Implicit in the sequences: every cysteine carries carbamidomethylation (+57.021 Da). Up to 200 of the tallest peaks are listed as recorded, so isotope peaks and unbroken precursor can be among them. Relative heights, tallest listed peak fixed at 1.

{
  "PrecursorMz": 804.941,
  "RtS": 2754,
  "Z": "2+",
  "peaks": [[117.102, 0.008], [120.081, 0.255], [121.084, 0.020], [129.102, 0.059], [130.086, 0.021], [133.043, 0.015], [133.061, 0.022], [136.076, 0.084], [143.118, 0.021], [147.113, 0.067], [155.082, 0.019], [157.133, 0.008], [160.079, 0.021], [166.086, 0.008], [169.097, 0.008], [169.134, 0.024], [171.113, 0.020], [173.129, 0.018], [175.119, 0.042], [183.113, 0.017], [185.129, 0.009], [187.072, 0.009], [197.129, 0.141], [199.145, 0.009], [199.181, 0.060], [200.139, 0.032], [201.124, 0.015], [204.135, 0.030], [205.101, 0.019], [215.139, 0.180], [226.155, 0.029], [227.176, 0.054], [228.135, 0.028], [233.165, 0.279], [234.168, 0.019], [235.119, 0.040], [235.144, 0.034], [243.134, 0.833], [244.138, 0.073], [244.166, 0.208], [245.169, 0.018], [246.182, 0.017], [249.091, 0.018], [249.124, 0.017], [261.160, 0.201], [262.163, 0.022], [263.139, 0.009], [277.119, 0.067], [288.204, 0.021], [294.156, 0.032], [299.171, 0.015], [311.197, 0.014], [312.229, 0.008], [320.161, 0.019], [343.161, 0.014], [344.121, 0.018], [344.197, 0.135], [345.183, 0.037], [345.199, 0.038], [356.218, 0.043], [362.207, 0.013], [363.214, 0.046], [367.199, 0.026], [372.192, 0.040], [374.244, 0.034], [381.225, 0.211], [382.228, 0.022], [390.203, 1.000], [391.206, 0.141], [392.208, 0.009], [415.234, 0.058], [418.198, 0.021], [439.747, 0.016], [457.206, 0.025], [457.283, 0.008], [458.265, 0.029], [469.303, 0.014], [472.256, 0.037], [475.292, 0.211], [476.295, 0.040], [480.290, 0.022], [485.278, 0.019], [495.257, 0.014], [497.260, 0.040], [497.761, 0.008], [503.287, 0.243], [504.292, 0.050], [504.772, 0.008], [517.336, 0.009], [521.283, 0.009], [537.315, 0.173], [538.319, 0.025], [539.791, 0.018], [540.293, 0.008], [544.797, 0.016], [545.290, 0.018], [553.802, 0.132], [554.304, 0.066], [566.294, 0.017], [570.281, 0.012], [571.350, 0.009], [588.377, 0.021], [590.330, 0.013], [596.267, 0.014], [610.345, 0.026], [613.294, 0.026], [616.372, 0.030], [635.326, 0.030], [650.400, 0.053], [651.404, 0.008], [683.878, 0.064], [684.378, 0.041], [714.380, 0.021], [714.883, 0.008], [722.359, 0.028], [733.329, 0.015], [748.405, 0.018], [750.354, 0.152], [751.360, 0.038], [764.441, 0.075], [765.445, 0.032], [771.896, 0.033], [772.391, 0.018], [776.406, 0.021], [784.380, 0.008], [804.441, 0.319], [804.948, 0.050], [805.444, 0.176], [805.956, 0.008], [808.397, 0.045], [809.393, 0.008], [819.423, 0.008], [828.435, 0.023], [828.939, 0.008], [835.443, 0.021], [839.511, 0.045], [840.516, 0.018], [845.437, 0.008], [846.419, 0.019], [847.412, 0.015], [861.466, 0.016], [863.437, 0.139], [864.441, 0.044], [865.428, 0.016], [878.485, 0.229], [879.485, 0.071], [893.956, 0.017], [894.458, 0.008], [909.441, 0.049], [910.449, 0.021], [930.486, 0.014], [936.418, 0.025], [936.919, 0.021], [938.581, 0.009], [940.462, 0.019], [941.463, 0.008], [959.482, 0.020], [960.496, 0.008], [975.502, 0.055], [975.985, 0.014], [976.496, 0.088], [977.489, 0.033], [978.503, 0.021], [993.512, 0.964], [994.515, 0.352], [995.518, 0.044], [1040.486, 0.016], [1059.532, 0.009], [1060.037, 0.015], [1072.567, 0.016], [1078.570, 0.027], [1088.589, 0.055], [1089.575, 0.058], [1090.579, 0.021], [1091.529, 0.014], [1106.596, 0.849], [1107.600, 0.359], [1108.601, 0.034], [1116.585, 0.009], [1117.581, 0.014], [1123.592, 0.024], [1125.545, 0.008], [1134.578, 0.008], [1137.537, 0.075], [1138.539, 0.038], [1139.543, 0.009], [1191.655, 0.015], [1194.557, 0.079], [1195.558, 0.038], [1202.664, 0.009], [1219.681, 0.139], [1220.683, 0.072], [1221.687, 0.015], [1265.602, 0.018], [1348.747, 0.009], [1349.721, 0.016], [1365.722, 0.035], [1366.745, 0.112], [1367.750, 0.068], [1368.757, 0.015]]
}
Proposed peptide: LEFIIN[Deamidated]NNIGVHPK (confidence 0.98)
Mods: deamidation on N6; Monoisotopic mass: 1607.8671 Da; Intensity explained: 72%; Backbone bonds with an ion: 13 of 13; Source protein: Phosphoenolpyruvate synthase (ppsA, Q0KA33); Protein positions: 515-528; Measured neutral mass: 1607.867 Da
Matched peaks:
120.081,immonium F
121.084,immonium F iso1
129.102,y(1)-H2O
130.086,y(1)-NH3
143.118,int. IG-CO
147.113,y(1)
171.113,int. IG
199.181,int. II-CO
200.139,int. NI-CO
215.139,a(2)
226.155,y(2)-H2O
227.176,int. II
228.135,int. NI
233.165,int. FI-CO
234.168,int. FI-CO iso1
235.119,int. HP
243.134,b(2)
244.138,b(2) iso1
244.166,y(2)
245.169,y(2) iso1
249.124,int. EF-CO
261.160,int. FI
262.163,int. FI iso1
277.119,int. EF
294.156,int. GVH
343.161,int. IN[Deamidated]N
344.121,int. N[Deamidated]NN
362.207,a(3)
363.214,y(3)-H2O
372.192,b(3)-H2O
374.244,int. FII
381.225,y(3)
382.228,y(3) iso1
390.203,b(3)
391.206,b(3) iso1
392.208,b(3) iso2
439.747,y(8)++
457.206,int. IN[Deamidated]NN
475.292,a(4)
476.295,a(4) iso1
480.290,y(4)
485.278,b(4)-H2O
497.260,y(9)++
497.761,y(9)++ iso1
503.287,b(4)
504.292,b(4) iso1
537.315,y(5)
538.319,y(5) iso1
545.290,y(10)-NH3++
553.802,y(10)++
554.304,y(10)++ iso1
588.377,a(5)
610.345,y(11)++
616.372,b(5)
650.400,y(6)
651.404,y(6) iso1
683.878,y(12)++
684.378,y(12)++ iso1
748.405,y(13)++
764.441,y(7)
765.445,y(7) iso1
845.437,b(7)
861.466,y(8)-NH3
878.485,y(8)
879.485,y(8) iso1
959.482,b(8)
993.512,y(9)
994.515,y(9) iso1
995.518,y(9) iso2
1072.567,b(9)
1089.575,y(10)-NH3
1090.579,y(10)-NH3 iso1
1106.596,y(10)
1107.600,y(10) iso1
1108.601,y(10) iso2
1202.664,y(11)-NH3
1219.681,y(11)
1220.683,y(11) iso1
1221.687,y(11) iso2
1349.721,y(12)-NH3
1365.722,b(12)
1366.745,y(12)
1367.750,y(12) iso1
1368.757,y(12) iso2

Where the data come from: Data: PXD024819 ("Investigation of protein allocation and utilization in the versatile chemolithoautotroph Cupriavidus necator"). Biological source: Cupriavidus necator H16. Experimental condition: strain: H16 (DSM 428); genome: GCA_000009285.2; material: whole cells; setting: chemostat steady state; medium: minimal medium, ammonium limitation (fructose carbon source); dilution rate: 0.25 per hour. Cleavage enzyme: trypsin. The mass spectrometer used was Q Exactive HF, with HCD as the fragmentation method.